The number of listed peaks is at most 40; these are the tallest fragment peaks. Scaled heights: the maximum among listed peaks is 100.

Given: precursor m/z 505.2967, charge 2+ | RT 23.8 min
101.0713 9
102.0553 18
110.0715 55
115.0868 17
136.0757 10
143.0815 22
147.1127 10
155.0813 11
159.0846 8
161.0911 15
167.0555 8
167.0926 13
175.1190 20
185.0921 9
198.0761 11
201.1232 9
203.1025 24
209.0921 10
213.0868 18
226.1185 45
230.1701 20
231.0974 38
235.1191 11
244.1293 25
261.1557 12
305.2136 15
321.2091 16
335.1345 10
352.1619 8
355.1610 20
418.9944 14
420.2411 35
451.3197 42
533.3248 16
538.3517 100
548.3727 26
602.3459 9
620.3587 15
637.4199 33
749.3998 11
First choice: AATEVSK(+304.21)
Estimated probability: 98%
Precursor mass error: +1.2 ppm | Explained intensity: 41% | Order taken from the database: none
Peak identities:
101.0713 9 n/a
102.0553 18 E immonium
110.0715 55 n/a
115.0868 17 a2
136.0757 10 n/a
143.0815 22 b2
147.1127 10 n/a
155.0813 11 n/a
159.0846 8 n/a
161.0911 15 n/a
167.0555 8 n/a
167.0926 13 n/a
175.1190 20 n/a
185.0921 9 n/a
198.0761 11 n/a
201.1232 9 n/a
203.1025 24 n/a
209.0921 10 n/a
213.0868 18 n/a
226.1185 45 b3-18
230.1701 20 n/a
231.0974 38 n/a
235.1191 11 n/a
244.1293 25 b3
261.1557 12 n/a
305.2136 15 tag ion
321.2091 16 n/a
335.1345 10 n/a
352.1619 8 n/a
355.1610 20 b4-18
418.9944 14 n/a
420.2411 35 n/a
451.3197 42 y1
533.3248 16 n/a
538.3517 100 y2
548.3727 26 n/a
602.3459 9 n/a
620.3587 15 n/a
637.4199 33 y3
749.3998 11 n/a

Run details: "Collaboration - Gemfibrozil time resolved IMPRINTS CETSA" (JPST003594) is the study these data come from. The sample is from Homo sapiens. Sample conditions: strain: PC3; fraction: 18. Peptides were produced with trypsin as the protease. Fragmentation by HCD; spectra measured on Q Exactive.